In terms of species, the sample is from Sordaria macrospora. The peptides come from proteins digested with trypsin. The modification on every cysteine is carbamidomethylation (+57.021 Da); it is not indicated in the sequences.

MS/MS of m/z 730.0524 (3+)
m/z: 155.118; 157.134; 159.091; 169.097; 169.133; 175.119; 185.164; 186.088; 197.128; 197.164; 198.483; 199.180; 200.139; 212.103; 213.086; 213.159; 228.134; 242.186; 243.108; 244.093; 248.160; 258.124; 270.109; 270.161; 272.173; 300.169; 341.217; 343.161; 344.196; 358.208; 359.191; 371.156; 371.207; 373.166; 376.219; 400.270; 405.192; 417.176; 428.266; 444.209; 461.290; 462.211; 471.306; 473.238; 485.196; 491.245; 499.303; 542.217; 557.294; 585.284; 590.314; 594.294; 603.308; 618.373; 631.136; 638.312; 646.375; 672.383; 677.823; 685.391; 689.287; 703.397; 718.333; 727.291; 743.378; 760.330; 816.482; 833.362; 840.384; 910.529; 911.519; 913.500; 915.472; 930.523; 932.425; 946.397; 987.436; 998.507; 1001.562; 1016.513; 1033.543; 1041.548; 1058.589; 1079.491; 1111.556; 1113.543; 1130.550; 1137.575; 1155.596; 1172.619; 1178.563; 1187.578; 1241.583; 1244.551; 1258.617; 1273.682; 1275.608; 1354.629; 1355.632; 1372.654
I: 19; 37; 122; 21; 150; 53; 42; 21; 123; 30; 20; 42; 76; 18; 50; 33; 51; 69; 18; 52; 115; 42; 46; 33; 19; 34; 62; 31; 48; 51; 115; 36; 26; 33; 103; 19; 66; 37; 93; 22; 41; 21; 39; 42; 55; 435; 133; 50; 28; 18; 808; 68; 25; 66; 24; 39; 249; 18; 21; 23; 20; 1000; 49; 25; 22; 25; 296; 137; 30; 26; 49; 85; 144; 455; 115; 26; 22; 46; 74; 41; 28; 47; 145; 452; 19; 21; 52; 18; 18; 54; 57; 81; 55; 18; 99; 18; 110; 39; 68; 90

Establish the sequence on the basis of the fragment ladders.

The precursor at m/z 730.0524 with charge 3+ has a neutral mass of 2187.135 Da.

The y ladder begins at 19.018 (water plus a proton) and is read from the C-terminus:
y2 248.160: +229.142 = tentatively K + T, order unknown
y3 376.219: +128.059 = Q
y4 491.245: +115.026 = D
y5 590.314: +99.069 = V
y7 816.482: +226.168 = tentatively L/I + L/I
y8 930.523: +114.041 = N
y9 1001.562: +71.039 = A
y10 1058.589: +57.027 = G
y11 1172.619: +114.030 = N
y12 1273.682: +101.063 = T
Taking the last y ion from MH+ leaves 914.46 = an unassigned stretch

b series read N-terminus first; origin at a proton (1.007):
b2 242.186: +241.179 = tentatively K + L/I, order unknown
b3 428.266: +186.080 = W
b4 499.303: +71.037 = A
b5 646.375: +147.072 = F
b6 703.397: +57.022 = G
b8 915.472: +212.075 = tentatively D + P, order unknown
b9 1016.513: +101.041 = T
b10 1130.550: +114.037 = N
b11 1187.578: +57.028 = G
b12 1258.617: +71.039 = A
b13 1372.654: +114.037 = N

Partial sequence: <gap 241.179>WAFG<gap 212.075>TNGAN<gap 226.168>VDQ<gap 229.142>.

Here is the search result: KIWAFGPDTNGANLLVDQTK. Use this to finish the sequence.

The gap of 241.179 is KI, calculated 241.179.
The gap of 212.075 is PD, calculated 212.080.
The gap of 226.168 is LL, calculated 226.168.
The gap of 229.142 is TK, calculated 229.143.
Total: 2187.132 Da calculated, 2187.135 Da from the precursor.

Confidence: 99%
Labelled peaks:
159.091 immonium W
185.164 internal-LV-CO
186.088 internal-AN
200.139 internal-NL-CO
213.086 internal-PD
213.159 internal-LV
228.134 internal-NL
242.186 b2+
243.108 internal-NGA
244.093 internal-DQ
248.160 y2+
258.124 internal-WA
270.109 internal-GPD
272.173 internal-IW-CO
300.169 internal-IW
341.217 internal-NLL
343.161 internal-VDQ
358.208 y3-H2O+
359.191 y3-NH3+
371.156 internal-GPDT
371.207 internal-IWA
376.219 y3+
400.270 a3+
405.192 internal-WAF
417.176 internal-FGPD
428.266 b3+
444.209 internal-VDQT
462.211 internal-WAFG
471.306 a4+
473.238 y4-H2O+
485.196 internal-PDTNG
491.245 y4+
499.303 b4+
585.284 b11-H2O++
590.314 y5+
594.294 b11++
618.373 a5+
646.375 b5+
677.823 b13-H2O++
703.397 b6+
743.378 b14++
816.482 y7+
913.500 y8-NH3+
915.472 b8+
930.523 y8+
998.507 b9-H2O+
1001.562 y9+
1016.513 b9+
1041.548 y10-NH3+
1058.589 y10+
1113.543 b10-NH3+
1130.550 b10+
1155.596 y11-NH3+
1172.619 y11+
1187.578 b11+
1241.583 b12-NH3+
1258.617 b12+
1273.682 y12+
1355.632 b13-NH3+
1372.654 b13+